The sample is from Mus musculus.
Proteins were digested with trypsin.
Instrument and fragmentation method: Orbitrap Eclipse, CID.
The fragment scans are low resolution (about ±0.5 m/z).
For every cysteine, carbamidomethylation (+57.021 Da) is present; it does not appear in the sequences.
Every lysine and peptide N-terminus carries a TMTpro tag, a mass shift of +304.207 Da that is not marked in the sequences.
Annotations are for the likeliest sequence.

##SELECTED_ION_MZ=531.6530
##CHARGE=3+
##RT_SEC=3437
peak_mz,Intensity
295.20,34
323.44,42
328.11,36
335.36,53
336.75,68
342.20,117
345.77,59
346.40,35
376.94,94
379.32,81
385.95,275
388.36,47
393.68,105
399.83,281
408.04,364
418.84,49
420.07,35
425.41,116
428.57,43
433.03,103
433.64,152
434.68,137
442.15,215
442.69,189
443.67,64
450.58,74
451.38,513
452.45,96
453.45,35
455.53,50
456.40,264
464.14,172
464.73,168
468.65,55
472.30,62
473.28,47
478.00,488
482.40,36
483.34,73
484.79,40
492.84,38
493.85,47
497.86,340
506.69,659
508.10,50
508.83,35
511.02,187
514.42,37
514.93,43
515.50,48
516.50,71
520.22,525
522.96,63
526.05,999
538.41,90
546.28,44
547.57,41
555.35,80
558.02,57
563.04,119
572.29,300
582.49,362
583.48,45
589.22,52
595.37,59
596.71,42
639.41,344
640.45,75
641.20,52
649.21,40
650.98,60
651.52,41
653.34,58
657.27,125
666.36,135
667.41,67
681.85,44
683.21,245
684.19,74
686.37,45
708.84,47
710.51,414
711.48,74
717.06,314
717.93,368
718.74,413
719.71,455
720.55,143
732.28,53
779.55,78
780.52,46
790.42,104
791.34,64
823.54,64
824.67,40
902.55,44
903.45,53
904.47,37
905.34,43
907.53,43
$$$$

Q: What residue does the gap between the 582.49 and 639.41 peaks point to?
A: Between the peaks lies a gap of 56.92, matching glycine (G), for which the residue mass is 57.02.

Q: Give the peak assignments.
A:
451.38 → y1+ +K
582.49 → y2+ +M
639.41 → y3+ +G
710.51 → y4+ +A
823.54 → y5+ +L
342.20 → b3++ +QLH
385.95 → b4++ +S
442.69 → b5++ +L
478.00 → b6++ +A
506.69 → b7++ +G
572.29 → b8++ +M
666.36 → b3-NH3+
376.94 → b4-H2O++
563.04 → b8-H2O++
526.05 → precursor-H2O+++
452.45 → y1+ isotope
583.48 → y2+ isotope
640.45 → y3+ isotope
667.41 → b3-NH3+ isotope
711.48 → y4+ isotope
824.67 → y5+ isotope

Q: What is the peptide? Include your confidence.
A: {"QLHSLAGMK": "99%"}

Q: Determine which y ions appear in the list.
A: y1, y2, y3, y4 and y5.

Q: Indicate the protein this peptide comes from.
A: Zinc finger protein 512 (Znf512, Q69Z99), residues 208 to 216; it is shared, with other genes numbering 1.